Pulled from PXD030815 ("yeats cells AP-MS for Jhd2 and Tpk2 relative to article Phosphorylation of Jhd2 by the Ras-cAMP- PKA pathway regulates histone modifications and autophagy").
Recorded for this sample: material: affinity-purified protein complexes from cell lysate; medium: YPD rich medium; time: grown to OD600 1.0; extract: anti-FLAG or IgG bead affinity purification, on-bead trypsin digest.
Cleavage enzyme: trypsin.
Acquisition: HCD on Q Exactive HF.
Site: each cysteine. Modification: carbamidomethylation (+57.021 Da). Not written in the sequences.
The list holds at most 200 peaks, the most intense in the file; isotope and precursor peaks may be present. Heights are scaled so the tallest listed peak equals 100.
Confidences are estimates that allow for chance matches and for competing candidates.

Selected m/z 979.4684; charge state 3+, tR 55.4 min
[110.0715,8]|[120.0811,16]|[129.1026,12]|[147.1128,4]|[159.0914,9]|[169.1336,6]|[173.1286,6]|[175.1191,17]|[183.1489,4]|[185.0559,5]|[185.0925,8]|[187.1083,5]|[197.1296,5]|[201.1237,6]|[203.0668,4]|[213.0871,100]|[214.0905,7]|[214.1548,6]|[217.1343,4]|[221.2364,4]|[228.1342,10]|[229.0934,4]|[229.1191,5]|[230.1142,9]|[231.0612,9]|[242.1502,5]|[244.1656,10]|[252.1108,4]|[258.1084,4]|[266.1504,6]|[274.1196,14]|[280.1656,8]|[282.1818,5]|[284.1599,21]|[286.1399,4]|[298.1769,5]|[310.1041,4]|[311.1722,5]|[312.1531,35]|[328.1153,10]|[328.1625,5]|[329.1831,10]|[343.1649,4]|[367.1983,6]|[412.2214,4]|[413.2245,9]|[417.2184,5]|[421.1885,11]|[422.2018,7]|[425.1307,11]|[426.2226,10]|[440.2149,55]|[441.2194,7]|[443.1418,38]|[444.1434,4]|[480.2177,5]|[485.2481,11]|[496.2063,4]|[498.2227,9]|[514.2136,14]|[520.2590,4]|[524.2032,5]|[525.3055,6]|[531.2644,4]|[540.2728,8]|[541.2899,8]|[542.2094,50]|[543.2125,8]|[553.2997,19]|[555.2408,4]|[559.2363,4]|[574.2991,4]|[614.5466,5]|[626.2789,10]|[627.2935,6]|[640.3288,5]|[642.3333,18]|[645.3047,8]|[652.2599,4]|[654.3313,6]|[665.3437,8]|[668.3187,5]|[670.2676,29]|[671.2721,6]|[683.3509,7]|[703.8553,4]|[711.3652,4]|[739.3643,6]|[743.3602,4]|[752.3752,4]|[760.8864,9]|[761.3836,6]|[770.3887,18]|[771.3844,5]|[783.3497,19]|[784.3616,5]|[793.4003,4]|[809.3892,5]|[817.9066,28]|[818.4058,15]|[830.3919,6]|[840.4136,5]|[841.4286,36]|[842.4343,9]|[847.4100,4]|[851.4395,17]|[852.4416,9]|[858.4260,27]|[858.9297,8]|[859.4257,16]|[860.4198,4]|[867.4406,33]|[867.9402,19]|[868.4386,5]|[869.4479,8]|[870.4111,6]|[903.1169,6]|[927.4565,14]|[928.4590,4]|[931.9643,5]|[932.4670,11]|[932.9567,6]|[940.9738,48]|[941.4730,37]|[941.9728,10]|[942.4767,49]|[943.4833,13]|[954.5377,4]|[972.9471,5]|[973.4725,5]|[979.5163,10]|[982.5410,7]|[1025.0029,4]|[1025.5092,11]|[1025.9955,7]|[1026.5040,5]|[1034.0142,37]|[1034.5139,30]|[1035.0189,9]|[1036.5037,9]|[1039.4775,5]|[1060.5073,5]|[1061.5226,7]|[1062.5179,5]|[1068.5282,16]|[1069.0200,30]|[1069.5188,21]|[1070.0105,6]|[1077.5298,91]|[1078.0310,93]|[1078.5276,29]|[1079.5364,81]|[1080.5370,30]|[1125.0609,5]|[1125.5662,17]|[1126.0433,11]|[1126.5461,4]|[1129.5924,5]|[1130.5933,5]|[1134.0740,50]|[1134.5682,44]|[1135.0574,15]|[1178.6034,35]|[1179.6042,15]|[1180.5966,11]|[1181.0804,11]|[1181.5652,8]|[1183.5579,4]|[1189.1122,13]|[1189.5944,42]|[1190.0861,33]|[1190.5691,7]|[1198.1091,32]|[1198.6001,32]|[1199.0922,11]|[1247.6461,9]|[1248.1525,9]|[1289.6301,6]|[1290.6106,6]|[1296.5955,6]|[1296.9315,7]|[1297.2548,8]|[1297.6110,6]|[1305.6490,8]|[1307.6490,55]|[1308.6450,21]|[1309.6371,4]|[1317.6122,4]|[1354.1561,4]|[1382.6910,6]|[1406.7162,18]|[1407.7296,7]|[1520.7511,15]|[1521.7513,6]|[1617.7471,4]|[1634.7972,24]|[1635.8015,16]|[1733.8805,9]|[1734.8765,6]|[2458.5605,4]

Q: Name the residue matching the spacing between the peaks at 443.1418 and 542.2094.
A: The match is valine (V): gap 99.0676, residue mass 99.0684.

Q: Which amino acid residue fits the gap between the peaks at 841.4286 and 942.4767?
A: A gap of 101.0481 fits threonine (T), residue mass 101.0477.

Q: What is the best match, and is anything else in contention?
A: DDPDVQISWFVNNVEVHTAQTQTHR [99%]

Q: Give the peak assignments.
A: 213.09 (DP internal), 1078.03 (y_18²⁺ iso1), 1077.53 (y_18²⁺), 1079.54 (y_9), 1307.65 (y_11), 440.21 (PDVQ internal), 1134.07 (y_19²⁺), 542.21 (b_5), 942.48 (y_8), 940.97 (y_16²⁺), 1134.57 (y_19²⁺ iso1), 1189.59 (y_20-NH3²⁺), 443.14 (b_4), 941.47 (y_16²⁺ iso1), 1034.01 (y_17²⁺), 841.43 (y_7), 1178.60 (y_10), 867.44 (y_15²⁺), 1190.09 (y_20-NH3²⁺ iso1), 1198.11 (y_20²⁺), 1080.54 (y_9 iso1), 1069.02 (y_18-NH3²⁺), 1034.51 (y_17²⁺ iso1), 670.27 (b_6), 1078.53 (y_18²⁺ iso2), 817.91 (y_14²⁺), 858.43 (y_15-H2O²⁺), 1634.80 (y_14), 1308.65 (y_11 iso1), 1069.52 (y_18-NH3²⁺ iso1), 867.94 (y_15²⁺ iso1), 783.35 (b_7), 553.30 (PDVQI internal), 770.39 (y_6), 642.33 (y_5), 1406.72 (y_12), 1125.57 (y_19-NH3²⁺), 175.12 (y_1), 120.08 (immonium F), 1635.80 (y_14 iso1), 1068.53 (y_18-H2O²⁺), 1520.75 (y_13), 1179.60 (y_10 iso1), 818.41 (y_14²⁺ iso1), 514.21 (a_5), 274.12 (SW internal), 943.48 (y_8 iso1), 421.19 (SWF internal), 932.47 (y_16-NH3²⁺), 1025.51 (y_17-NH3²⁺), 425.13 (b_4-H2O), 328.12 (b_3), 941.97 (y_16²⁺ iso2), 329.18 (QIS internal), 228.13 (VQ internal), 1733.88 (y_15), 230.11 (QT internal), 413.22 (y_3), 231.06 (b_2), 159.09 (immonium W), 760.89 (y_13²⁺), 1247.65 (y_21²⁺), 842.43 (y_7 iso1), 1035.02 (y_17²⁺ iso2), 1248.15 (y_21²⁺ iso1), 541.29 (y_4), 540.27 (y_9²⁺), 110.07 (immonium H), 185.09 (DP-CO internal), 858.93 (y_15-H2O²⁺ iso1), 543.21 (b_5 iso1), 1407.73 (y_12 iso1), 214.09 (DP internal iso1), 1061.52 (y_9-H2O), 441.22 (PDVQ internal iso1), 1289.63 (y_11-H2O), 654.33 (y_11²⁺), 761.38 (y_13²⁺ iso1), 214.15 (QI-CO internal), 1734.88 (y_15 iso1), 671.27 (b_6 iso1), 1521.75 (y_13 iso1), 173.13 (IS-CO internal), 201.12 (IS internal), 1290.61 (y_11-NH3), 809.39 (y_14-NH3²⁺), 1125.06 (y_19-H2O²⁺), 311.17 (QIS-H2O internal), 524.20 (b_5-H2O), 328.16 (VNN internal), 242.15 (QI internal), 640.33 (PDVQIS internal), 1062.52 (y_9-H2O iso1), 1039.48 (b_18-H2O²⁺), 973.47 (prec-H2O³⁺), 931.96 (y_16-H2O²⁺), 868.44 (y_15²⁺ iso2), 229.12 (VE internal), 444.14 (b_4 iso1), 343.16 (DVQ internal), 229.09 (NN internal), 203.07 (a_2), 520.26 (SWFV internal), 531.26 (y_9-H2O²⁺), 310.10 (b_3-H2O), 1309.64 (y_11 iso2), 1025.00 (y_17-H2O²⁺), 752.38 (y_6-H2O), 652.26 (b_6-H2O), 703.86 (y_12²⁺)

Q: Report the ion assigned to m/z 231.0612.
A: At m/z 231.0612 the ion is b_2, which denotes the first 2 residues (DD), charge 1+.

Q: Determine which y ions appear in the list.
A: y1, y3, y4, y5, y6, y7, y8, y9, y10, y11, y12, y13, y14, y15, y16, y17, y18, y19, y20 and y21.